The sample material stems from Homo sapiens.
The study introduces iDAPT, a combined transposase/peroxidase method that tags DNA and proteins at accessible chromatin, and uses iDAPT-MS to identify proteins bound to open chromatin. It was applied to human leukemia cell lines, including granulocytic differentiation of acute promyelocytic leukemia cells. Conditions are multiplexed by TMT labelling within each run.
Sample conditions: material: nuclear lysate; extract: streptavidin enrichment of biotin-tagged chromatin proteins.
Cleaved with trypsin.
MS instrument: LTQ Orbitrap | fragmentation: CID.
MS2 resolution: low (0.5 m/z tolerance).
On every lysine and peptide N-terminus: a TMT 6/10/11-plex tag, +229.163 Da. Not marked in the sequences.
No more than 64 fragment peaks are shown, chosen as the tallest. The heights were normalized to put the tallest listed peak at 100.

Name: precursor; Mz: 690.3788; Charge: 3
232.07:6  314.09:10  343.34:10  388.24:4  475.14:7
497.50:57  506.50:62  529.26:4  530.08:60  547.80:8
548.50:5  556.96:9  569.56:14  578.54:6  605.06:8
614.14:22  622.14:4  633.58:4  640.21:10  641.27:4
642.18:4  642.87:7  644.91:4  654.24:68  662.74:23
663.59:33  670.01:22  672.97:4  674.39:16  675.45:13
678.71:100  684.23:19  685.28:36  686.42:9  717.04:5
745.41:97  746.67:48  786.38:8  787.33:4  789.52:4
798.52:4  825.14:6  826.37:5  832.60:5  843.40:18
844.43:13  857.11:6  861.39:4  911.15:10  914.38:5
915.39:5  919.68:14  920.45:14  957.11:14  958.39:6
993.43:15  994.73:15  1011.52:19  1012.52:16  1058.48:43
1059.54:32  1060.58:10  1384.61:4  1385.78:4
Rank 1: LSLMAPDTPAGTPLSGVGR - 0.99
Mods: only the fixed ones
Elemental formula: C87[13C]4H154N23[15N]O28S
Theoretical neutral mass: 2068.1190 Da
Share of listed intensity explained: 44%
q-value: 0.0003
Source protein: Bromodomain and PHD finger-containing protein 3 (BRPF3, Q9ULD4)
Position in protein: 907-925
Measured neutral mass: 2068.115 Da
Ion assignments: 232.07 -> y2, 388.24 -> y4, 475.14 -> y5, 685.28 -> y7, 786.38 -> y8, 843.40 -> y9, 914.38 -> y10, 1011.52 -> y11, 506.50 -> y11++, 556.96 -> y12++, 662.74 -> y14++, 674.39 -> b4, 745.41 -> b5, 1058.48 -> b8, 578.54 -> b9++, 1384.61 -> b12, 919.68 -> b17++, 314.09 -> y3-NH3, 547.80 -> y12-H2O++, 832.60 -> b15-H2O++, 343.34 -> y7++ or b1, 614.14 -> y13++ or b10++, 686.42 -> y7 isotope, 787.33 -> y8 isotope, 844.43 -> y9 isotope, 1059.54 -> b8 isotope, 1385.78 -> b12 isotope